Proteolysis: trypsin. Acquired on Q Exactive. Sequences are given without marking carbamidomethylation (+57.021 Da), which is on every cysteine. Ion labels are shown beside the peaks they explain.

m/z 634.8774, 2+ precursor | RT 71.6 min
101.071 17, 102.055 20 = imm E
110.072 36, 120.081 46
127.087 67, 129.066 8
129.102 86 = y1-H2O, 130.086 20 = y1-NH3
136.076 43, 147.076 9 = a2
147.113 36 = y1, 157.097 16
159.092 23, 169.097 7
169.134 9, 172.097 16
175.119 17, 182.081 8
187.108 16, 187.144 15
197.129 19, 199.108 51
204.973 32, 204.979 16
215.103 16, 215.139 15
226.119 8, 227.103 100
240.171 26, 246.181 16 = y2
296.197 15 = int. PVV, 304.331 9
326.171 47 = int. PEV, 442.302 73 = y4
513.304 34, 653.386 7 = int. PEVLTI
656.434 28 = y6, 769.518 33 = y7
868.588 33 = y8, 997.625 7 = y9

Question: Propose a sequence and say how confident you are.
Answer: SSPEVLTIPVVK
P(correct): 99%
Alternative assignments: -

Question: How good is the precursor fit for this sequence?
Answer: m/z (calc) = 634.8767; error = +1.2 ppm.

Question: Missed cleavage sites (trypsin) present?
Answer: No missed sites.

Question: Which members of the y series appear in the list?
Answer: y1, y2, y4, y6, y7, y8 and y9.